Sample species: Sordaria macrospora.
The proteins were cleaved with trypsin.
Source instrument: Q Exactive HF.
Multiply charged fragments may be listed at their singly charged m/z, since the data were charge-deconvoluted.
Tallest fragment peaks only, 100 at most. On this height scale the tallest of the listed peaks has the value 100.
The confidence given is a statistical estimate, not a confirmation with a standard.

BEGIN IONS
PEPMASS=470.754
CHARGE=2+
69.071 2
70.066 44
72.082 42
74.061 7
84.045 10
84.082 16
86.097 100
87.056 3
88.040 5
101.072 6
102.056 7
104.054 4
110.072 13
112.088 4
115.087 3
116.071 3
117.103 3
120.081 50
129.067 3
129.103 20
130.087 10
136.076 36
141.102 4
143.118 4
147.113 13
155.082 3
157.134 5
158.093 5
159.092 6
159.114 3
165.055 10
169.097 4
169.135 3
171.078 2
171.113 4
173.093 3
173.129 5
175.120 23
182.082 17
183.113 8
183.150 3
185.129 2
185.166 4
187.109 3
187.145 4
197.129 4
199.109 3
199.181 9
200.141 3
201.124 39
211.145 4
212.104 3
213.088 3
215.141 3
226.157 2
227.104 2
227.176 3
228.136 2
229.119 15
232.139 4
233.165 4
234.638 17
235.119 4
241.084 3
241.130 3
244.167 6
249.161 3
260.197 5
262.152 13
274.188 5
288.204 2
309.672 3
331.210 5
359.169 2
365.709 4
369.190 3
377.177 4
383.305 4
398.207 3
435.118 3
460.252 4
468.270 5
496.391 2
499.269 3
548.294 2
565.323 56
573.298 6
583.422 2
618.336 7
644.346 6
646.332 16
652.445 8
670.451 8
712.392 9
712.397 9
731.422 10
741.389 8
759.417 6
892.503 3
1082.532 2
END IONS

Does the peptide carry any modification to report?
Modifications to report: none.

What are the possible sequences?
DIFPHVGR
Chance of being right: 0.98

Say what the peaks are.
immonium L/I 86.097
y5 565.323
immonium F 120.081
immonium P 70.066
immonium V 72.082
a2 201.124
y1 175.120
y4^2 234.638
b2 229.119
immonium H 110.072
y6 712.392
y4 468.270
a1 88.040
y1-NH3 158.093
y3 331.210
int. PH 235.119
y2 232.139
immonium R-NH3 112.088
y5-NH3 548.294